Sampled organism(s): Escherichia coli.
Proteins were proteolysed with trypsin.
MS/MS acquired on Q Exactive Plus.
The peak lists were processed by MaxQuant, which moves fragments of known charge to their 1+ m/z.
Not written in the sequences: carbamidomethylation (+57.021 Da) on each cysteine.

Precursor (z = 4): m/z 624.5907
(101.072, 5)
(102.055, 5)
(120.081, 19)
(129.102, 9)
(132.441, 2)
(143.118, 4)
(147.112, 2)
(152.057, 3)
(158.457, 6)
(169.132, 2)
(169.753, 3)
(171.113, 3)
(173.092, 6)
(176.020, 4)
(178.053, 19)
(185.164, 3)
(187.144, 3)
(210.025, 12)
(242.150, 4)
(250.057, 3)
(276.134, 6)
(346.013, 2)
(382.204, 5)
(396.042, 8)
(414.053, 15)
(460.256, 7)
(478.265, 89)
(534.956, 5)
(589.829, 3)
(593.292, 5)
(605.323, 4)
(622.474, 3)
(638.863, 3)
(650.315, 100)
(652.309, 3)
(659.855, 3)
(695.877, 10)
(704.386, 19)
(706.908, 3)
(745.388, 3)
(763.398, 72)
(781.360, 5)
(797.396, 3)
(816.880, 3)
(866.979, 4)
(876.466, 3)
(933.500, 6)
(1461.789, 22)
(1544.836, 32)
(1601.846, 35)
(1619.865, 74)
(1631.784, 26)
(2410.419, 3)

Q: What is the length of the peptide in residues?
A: The peptide has 25 residues.

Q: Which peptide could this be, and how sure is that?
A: FQQAGHKPVALVGGATGLIGDPSFK
Confidence: 0.99

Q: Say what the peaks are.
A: 101.072 is Imm-Q, 120.081 is Imm-F, 129.102 is y1-18, 143.118 is internal VA-28, 147.112 is y1, 171.113 is internal VA, 173.092 is internal AT, 276.134 is b2, 382.204 is y7^2, 460.256 is y4-18, 478.265 is y4, 593.292 is y5, 638.863 is b12^2, 650.315 is y6, 659.855 is y14^2, 695.877 is b14^2, 745.388 is y7-18, 763.398 is y7, 797.396 is b7, 866.979 is b18^2, 876.466 is y8, 933.500 is y9, 1461.789 is b15, 1544.836 is b16-18, 1601.846 is b17-18, 1619.865 is b17

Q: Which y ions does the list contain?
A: y1, y4, y5, y6, y7, y8, y9 and y14.

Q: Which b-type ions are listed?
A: b2, b7, b12, b14, b15, b17 and b18.

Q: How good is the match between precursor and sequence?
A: The theoretical value, m/z 624.5906, yields a relative error of +0.2 ppm.